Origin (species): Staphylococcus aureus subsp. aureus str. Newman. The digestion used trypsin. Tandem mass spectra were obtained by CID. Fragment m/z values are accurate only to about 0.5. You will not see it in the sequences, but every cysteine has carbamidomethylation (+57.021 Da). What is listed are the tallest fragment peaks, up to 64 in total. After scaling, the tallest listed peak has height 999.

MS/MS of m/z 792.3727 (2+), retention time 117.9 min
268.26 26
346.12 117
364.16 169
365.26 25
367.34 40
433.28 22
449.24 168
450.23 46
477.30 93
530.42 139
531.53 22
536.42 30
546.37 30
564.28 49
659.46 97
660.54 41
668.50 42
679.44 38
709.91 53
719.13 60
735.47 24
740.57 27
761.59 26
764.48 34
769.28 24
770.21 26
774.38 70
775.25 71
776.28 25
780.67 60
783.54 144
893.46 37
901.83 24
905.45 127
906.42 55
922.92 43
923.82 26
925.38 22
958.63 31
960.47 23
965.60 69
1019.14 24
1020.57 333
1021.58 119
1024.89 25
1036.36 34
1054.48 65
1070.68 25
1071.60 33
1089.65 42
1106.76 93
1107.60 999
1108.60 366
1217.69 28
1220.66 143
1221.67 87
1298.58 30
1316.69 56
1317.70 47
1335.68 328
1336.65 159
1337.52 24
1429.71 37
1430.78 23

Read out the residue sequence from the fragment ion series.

The precursor is at m/z 792.3727, its charge is 2+, and its neutral mass is 1582.731 Da.

y ions, from the C-terminus, starting at water plus a proton (19.018):
y 268.26: +249.24 = an unassigned stretch
y 367.34: +99.08 = V
y 530.42: +163.08 = Y
y 659.46: +129.04 = E
y 905.45: +245.99 = a gap (could be D + M, or F + V, or M(+15.99) + V, in either order)
y 1020.57: +115.12 = D
y 1107.60: +87.03 = S
y 1220.66: +113.06 = L/I
y 1335.68: +115.02 = D
Remaining mass between the last y ion and MH+: 248.06 = a gap (could be F + T, or M(+15.99) + T, in either order)

Beginning at a proton (1.007), read the b ions from the N-terminus:
b 364.16: +363.15 = an unassigned stretch
b 477.30: +113.14 = L/I
b 564.28: +86.98 = S
b 679.44: +115.16 = D
b 925.38: +245.94 = a gap (could be D + M, or F + V, or M(+15.99) + V, in either order)
b 1054.48: +129.10 = E
b 1316.69: +262.21 = a gap (could be D + F, or D + M(+15.99), or M + M, or V + Y, in either order)
b 1429.71: +113.02 = L/I
Subtracting water and the last b ion from MH+: 136.02 = an unassigned stretch

Sequence with mass gaps: [gap 248.06]DLSD[gap 245.94]EYVL[gap 136.02]. I and L are not distinguished.

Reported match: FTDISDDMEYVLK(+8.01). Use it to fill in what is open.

- FT: calculated 248.116, observed 248.06
- DM: calculated 246.067, observed 245.94
- K(+8.01): calculated 136.109, observed 136.02
Its calculated mass is 1582.732 Da, and the precursor gives 1582.731.

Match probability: 99%
Matched peaks:
268.26 y2+
367.34 y3+
530.42 y4+
659.46 y5+
905.45 y7+
1020.57 y8+
1107.60 y9+
1220.66 y10+
1335.68 y11+
668.50 y11++
364.16 b3+
477.30 b4+
564.28 b5+
679.44 b6+
925.38 b8+
1054.48 b9+
1316.69 b11+
1429.71 b12+
1089.65 y9-H2O+
346.12 b3-H2O+
546.37 b5-H2O+
1298.58 b11-H2O+
449.24 a4+
536.42 a5+
783.54 precursor-H2O++
365.26 b3+ isotope
531.53 y4+ isotope
660.54 y5+ isotope
906.42 y7+ isotope
1021.58 y8+ isotope
1108.60 y9+ isotope
1221.67 y10+ isotope
1336.65 y11+ isotope
1430.78 b12+ isotope